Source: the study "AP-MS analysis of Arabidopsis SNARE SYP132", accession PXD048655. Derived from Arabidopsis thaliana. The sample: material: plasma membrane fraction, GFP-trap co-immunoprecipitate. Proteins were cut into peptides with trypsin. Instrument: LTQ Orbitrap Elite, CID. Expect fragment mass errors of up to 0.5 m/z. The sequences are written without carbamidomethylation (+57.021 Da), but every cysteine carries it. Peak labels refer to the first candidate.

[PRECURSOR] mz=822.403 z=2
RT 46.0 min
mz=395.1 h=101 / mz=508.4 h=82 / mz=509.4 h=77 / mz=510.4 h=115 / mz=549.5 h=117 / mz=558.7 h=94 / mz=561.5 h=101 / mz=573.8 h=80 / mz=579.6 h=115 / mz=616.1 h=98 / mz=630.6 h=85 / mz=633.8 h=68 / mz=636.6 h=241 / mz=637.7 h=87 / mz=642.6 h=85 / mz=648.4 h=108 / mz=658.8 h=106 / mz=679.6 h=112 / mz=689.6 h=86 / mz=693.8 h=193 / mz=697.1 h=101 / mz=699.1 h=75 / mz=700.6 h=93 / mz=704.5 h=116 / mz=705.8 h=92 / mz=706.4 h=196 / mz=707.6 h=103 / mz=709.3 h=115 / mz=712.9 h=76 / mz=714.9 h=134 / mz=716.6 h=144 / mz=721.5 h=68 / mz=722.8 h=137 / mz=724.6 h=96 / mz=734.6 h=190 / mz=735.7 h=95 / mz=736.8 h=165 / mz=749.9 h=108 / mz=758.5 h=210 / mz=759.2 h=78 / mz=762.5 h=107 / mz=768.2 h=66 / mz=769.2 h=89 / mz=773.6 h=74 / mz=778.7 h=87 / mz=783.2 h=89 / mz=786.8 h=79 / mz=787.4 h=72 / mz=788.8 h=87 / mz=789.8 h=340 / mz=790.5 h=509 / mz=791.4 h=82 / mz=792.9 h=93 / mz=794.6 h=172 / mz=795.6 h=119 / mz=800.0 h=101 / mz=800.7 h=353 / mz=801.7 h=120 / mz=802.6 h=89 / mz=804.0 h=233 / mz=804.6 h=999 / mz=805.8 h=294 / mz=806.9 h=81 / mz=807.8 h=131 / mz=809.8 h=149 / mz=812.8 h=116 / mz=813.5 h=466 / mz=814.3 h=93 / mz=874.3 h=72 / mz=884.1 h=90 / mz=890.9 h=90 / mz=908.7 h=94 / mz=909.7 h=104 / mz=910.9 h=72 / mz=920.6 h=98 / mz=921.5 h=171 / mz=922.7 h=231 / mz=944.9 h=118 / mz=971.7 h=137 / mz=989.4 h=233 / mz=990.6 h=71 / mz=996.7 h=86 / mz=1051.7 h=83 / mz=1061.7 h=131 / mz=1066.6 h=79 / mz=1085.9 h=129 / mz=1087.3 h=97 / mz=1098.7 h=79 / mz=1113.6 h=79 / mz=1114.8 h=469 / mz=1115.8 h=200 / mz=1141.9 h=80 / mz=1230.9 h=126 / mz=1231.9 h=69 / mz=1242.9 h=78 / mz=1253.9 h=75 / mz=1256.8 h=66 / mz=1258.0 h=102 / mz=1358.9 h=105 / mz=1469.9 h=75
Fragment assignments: 395.1 y3; 508.4 y4; 921.5 y8; 1256.8 y11; 679.6 y12^2; 714.9 y13^2; 1066.6 y9-H2O; 989.4 b10-H2O; 812.8 parent-H2O^2; 990.6 b10-H2O+i
Rank 1: TLATDGYDAVQIGYR at M+1
ID confidence: 85%
Alternative assignments: TLATDGYDAVQ[Deamidated]IGYR [5%]
Either deamidation, or the instrument picked a heavier isotope.
Elemental formula: C72H111N19O25 | Theoretical neutral mass: 1641.7999 Da | Explained intensity: 9% | Precursor neutral mass: 1642.791 Da (M+1 peak) | Order not shown by the fragments: T1-L2, D5-Y7, D8-Q11, G13-R15